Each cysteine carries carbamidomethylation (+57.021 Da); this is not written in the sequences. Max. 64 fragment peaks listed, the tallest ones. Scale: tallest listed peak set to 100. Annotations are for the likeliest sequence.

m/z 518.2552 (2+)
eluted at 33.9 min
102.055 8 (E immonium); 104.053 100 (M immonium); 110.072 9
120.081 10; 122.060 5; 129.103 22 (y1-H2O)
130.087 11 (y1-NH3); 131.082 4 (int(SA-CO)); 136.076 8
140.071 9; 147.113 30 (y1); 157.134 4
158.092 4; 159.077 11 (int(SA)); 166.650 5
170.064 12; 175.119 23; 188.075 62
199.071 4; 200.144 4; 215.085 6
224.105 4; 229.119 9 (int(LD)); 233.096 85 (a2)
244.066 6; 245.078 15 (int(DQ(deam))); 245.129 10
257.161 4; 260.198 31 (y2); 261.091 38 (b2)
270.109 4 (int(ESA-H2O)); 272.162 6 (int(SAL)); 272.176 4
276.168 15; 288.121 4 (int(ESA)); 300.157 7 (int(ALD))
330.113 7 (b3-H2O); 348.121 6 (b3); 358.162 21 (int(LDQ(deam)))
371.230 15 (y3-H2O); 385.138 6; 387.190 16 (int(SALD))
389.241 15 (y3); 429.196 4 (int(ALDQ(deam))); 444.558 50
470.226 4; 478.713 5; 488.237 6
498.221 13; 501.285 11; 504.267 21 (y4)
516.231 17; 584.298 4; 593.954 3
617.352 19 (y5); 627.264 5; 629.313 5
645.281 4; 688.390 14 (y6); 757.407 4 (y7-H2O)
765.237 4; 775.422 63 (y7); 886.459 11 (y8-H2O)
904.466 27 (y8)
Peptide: MESALDQ(deam)LK, confident
Modifications: deamidation on Q7
Theoretical neutral mass: 1034.4954 Da
Source protein: Transaldolase (TALDO1, P37837)
Location: 11-19
Species: Homo sapiens
Precursor neutral mass: 1034.496 Da

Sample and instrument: Source species: Homo sapiens. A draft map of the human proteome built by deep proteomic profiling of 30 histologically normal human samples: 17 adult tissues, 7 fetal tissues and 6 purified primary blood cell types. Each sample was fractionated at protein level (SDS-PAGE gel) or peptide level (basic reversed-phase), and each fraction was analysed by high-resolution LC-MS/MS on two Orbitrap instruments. Experimental condition: clinical group: histologically normal; time: adult; material: retina; extract: SDS-PAGE gel protein fractionation; method: gel fractionation, LTQ Orbitrap Velos; fraction: 19. enzyme=trypsin. Which fragmentation method? HCD.